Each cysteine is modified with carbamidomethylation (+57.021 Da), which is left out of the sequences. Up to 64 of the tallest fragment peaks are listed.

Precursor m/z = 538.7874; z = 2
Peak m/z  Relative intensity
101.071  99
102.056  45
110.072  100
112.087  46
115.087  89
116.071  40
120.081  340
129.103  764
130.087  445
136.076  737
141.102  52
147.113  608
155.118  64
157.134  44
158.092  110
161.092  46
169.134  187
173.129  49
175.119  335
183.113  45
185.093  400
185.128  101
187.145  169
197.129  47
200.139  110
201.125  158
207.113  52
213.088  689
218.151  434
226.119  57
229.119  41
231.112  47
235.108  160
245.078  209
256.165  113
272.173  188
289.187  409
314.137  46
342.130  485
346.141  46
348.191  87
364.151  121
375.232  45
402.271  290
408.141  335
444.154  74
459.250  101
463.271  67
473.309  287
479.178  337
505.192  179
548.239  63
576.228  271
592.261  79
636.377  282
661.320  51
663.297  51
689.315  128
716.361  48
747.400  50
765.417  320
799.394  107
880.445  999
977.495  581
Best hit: VPDEYALAAK
How sure: secure, 99%
Calculated monoisotopic mass: 1075.5550 Da | Precursor error: +4.9 ppm | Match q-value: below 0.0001
Fragment ions:
imm E	102.056
y1-H2O	129.103
y1-NH3	130.087
imm Y	136.076
y1	147.113
internal-AL-CO	157.134
a2	169.134
internal-PD-CO	185.093
internal-AL	185.128
b2	197.129
y2-H2O	200.139
y2-NH3	201.125
internal-YA-CO	207.113
internal-PD	213.088
y2	218.151
internal-YA	235.108
internal-DE	245.078
internal-ALA	256.165
y3	289.187
internal-PDE	342.130
internal-EYA-H2O	346.141
internal-YAL	348.191
internal-EYA	364.151
y4	402.271
internal-DEY	408.141
y5	473.309
internal-DEYA	479.178
internal-PDEY	505.192
internal-PDEYA	576.228
y6	636.377
internal-PDEYAL	689.315
y7-H2O	747.400
y7	765.417
y8	880.445
y9	977.495

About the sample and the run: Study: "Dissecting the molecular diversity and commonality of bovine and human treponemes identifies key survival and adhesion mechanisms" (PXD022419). The sample: material: cell pellet. Proteolysis was carried out with trypsin. Measurements were performed with Q Exactive as the instrument.